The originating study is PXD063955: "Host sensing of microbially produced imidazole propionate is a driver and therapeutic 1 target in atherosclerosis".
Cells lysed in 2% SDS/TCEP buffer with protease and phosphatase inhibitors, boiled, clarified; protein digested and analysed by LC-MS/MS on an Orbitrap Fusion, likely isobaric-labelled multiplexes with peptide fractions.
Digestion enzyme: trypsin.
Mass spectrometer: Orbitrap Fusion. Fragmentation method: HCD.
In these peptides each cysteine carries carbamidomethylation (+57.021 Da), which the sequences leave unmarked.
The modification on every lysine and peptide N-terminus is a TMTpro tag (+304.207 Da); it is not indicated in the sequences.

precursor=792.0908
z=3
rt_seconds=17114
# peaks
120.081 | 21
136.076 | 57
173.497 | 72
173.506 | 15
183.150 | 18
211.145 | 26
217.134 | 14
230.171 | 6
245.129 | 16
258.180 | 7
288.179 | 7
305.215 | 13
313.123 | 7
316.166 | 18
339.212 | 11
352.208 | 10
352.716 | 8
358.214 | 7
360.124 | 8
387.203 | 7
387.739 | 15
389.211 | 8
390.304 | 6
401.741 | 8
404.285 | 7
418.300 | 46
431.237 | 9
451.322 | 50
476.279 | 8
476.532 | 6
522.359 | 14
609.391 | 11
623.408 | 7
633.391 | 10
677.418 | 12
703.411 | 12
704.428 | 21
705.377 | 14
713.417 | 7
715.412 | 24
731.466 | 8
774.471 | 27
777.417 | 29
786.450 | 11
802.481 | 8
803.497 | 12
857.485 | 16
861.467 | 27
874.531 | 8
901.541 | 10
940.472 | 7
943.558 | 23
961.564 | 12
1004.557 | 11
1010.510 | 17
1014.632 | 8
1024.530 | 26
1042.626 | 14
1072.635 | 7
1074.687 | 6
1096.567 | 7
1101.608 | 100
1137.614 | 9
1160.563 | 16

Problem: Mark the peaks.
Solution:
y7	715.41
y7^2	358.21
y8 +A	786.45
y9 +A	857.49
y10 +F	1004.56
y11 +P	1101.61
b1 +L	418.30
b4 +PM[+15.9949]D	777.42
b5 +Y	940.47
b7 +YG	1160.56
y3-NH3	316.17
b4-CH4SO	713.42
b7-CH4SO	1096.57
a1	390.30
PM[+15.9949]D internal	360.12
PFAA internal	387.20
Imm-F	120.08
Imm-Y	136.08
cleaved tag	305.22

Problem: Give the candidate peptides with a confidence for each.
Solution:
#1 LPM[+15.9949]DYYGIPFAAPTALASR [highly likely]

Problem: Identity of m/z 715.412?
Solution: Ion: y7. m/z: 715.412. Corresponds to the last 7 residues (PTALASR), charge 1+.